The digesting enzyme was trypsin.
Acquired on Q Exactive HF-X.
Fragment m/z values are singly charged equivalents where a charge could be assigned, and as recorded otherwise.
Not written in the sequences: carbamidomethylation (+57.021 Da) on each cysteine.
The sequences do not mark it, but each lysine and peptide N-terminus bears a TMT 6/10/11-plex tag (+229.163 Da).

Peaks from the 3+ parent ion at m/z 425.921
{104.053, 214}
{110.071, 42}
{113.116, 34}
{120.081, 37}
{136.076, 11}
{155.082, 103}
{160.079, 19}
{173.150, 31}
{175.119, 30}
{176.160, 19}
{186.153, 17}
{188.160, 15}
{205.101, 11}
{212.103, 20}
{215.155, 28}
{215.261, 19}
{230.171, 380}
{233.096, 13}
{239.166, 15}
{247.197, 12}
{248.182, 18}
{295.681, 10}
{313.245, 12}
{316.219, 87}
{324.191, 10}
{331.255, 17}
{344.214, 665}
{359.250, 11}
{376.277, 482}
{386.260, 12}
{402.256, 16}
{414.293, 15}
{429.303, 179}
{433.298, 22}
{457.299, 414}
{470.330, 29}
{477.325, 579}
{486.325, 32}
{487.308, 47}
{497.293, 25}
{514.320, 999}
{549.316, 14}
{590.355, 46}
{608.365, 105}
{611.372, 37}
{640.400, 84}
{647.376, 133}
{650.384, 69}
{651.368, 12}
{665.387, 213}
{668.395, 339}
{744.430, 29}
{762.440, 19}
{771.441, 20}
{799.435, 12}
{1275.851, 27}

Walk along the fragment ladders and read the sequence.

At charge 3+, a precursor m/z of 425.921 gives a neutral mass of 1274.741 Da.

y-ion series, C-terminus onward, starting at 19.018 (water plus a proton):
y1 376.277: +357.259 = K(+229.16)
y2 477.325: +101.048 = T
y3 608.365: +131.040 = M
y4 665.387: +57.022 = G
y5 762.440: +97.053 = P
From the end of the y ladder to the whole peptide (MH+): 513.31 = a gap that could be F + H, or Q + R, after taking off the terminal +229.16

b series, read from the N-terminus, beginning at a proton (1.007):
b1 344.214: +343.207 = N with the terminal +229.16
b2 457.299: +113.085 = L/I
b3 514.320: +57.021 = G
b4 611.372: +97.052 = P
b5 668.395: +57.023 = G
b6 799.435: +131.040 = M
How far from the last b ion to MH+ minus water? 458.30 = a gap that could be K(+229.16) + T

With a calculated mass of 1274.742 Da, NLGPGMTK is the matched peptide. The steps do not tell L from I, so the letters chosen there are not shown by the ladders.

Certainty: 99%
Ions assigned:
y1+	376.277
y2+	477.325
y2++	239.166
y3+	608.365
y4+	665.387
y5+	762.440
b1+	344.214
b2+	457.299
b3+	514.320
b4+	611.372
b5+	668.395
b6+	799.435
y1-NH3+	359.250
y3-H2O+	590.355
y3-H2O++	295.681
y4-H2O+	647.376
y4-H2O++	324.191
y5-H2O+	744.430
b3-NH3+	497.293
b5-H2O+	650.384
b5-NH3+	651.368
a1+	316.219
a2+	429.303
a3+	486.325
a5+	640.400
a6+	771.441
internal GP	155.082
internal MT-CO	205.101
internal GPG	212.103
internal MT	233.096
imm M	104.053
intact tag	230.171